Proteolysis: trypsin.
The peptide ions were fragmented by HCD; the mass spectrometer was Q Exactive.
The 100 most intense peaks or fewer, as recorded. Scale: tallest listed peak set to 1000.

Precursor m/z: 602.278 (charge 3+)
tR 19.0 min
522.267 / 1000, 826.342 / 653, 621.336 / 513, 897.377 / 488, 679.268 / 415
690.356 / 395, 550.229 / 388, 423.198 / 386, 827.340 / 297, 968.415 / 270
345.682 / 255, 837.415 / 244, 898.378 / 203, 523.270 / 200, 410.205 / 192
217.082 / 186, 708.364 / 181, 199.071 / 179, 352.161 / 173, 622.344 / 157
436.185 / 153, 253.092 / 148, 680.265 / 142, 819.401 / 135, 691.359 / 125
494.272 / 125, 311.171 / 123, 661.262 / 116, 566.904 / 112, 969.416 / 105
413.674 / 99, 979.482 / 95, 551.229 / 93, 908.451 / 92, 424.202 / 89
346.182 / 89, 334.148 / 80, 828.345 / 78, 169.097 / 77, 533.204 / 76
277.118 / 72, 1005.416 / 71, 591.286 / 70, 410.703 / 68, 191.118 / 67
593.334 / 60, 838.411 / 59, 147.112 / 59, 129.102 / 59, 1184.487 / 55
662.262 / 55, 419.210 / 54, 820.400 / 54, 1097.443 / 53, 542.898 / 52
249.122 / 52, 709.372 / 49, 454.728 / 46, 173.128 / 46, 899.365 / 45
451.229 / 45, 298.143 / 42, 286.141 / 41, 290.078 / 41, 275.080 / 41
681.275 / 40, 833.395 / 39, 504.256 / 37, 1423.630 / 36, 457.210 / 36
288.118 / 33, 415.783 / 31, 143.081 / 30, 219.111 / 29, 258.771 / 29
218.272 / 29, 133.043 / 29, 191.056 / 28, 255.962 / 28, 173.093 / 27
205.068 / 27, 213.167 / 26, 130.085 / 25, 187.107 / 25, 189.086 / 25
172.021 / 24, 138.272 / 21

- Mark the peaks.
  y1 +K 147.112; y3 +C[Carbamidomethyl]E 436.185; y4 +N 550.229; y5 +E 679.268; y6 +F 826.342; y6^2 413.674; y7 +A 897.377; y8 +A 968.415; y9 +E 1097.443; y10 +S 1184.487; b2 +HD 253.092; b3 +V 352.161; b4 +A 423.198; b5 +V 522.267; b6 +V 621.336; b6^2 311.171; b7 +S 708.364; b8 +E 837.415; b8^2 419.210; b9 +A 908.451; b9^2 454.728; b10 +A 979.482; y1-H2O 129.102; y1-NH3 130.085; y4-NH3 533.204; y5-H2O 661.262; b3-H2O 334.148; b5-H2O 504.256; b7-H2O 690.356; b7-H2O^2 345.682; b8-H2O 819.401; b8-H2O^2 410.205; a5 494.272; AA internal 143.081; VS-H2O internal 169.097; VS internal 187.107; SE-CO internal 189.086; AF-CO internal 191.118; SE-H2O internal 199.071; SE internal 217.082; AF internal 219.111; FE-CO internal 249.122; NC[Carbamidomethyl] internal 275.080; FE internal 277.118; DVA internal 286.141; SEA internal 288.118; C[Carbamidomethyl]E internal 290.078; immonium C(cam) 133.043; b7-H2O^2+i 346.182; b8-H2O^2+i 410.703; b4+i 424.202; b5+i 523.270; y4+i 551.229; b6+i 622.344; y5-H2O+i 662.262; b7-H2O+i 691.359; b7+i 709.372; b8-H2O+i 820.400; y6+i 827.340; y6+2i 828.345; b8+i 838.411; y7+i 898.378; y8+i 969.416

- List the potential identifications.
  HDVAVVSEAAFENC[Carbamidomethyl]EK
Reliability: very strong, 99%

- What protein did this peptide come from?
  Blue copper protein (BCB, Q07488, Arabidopsis thaliana), residues 66 to 81.

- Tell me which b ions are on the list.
  b2, b3, b4, b5, b6, b7, b8, b9 and b10.

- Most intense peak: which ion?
  The ion at m/z 522.267 is b5, corresponding to the first 5 residues (HDVAV), charge 1+.

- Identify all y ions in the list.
  y1, y3, y4, y5, y6, y7, y8, y9 and y10.